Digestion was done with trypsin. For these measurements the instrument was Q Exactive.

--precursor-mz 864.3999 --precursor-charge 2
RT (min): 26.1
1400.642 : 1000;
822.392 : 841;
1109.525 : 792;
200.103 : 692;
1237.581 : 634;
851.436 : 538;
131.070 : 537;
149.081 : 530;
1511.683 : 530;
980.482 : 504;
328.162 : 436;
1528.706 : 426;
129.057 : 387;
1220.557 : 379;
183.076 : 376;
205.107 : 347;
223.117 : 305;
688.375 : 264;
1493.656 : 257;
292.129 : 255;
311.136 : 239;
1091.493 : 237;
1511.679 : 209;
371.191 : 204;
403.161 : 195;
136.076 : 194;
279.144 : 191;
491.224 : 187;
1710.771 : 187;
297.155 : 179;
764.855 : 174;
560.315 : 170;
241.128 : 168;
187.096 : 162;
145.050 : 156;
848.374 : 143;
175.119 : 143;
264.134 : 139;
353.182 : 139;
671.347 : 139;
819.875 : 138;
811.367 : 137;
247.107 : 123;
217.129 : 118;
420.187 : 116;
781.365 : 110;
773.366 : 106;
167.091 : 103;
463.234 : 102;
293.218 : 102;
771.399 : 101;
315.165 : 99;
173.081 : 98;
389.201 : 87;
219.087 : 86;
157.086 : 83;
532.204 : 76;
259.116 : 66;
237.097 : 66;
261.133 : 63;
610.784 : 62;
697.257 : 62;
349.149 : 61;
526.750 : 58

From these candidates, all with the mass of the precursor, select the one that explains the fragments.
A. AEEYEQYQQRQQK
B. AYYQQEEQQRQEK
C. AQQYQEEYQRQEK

Choice C, AQQYQEEYQRQEK. Per candidate, the matched b and y ions number 0 for A, 2 for B and 12 for C.

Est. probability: 99%
Identified fragments: 136.076 is Y immonium | 183.076 is b2-NH3 | 200.103 is b2 | 264.134 is QY-CO internal | 292.129 is QY internal | 311.136 is b3-NH3 | 328.162 is b3 | 420.187 is QQY internal | 491.224 is b4 | 560.315 is y4 | 610.784 is y9-NH3++ | 671.347 is y5-NH3 | 688.375 is y5 | 764.855 is y11++ | 819.875 is y12-H2O++ | 851.436 is y6 | 980.482 is y7 | 1109.525 is y8 | 1220.557 is y9-NH3 | 1237.581 is y9 | 1400.642 is y10 | 1511.679 is y11-NH3 | 1528.706 is y11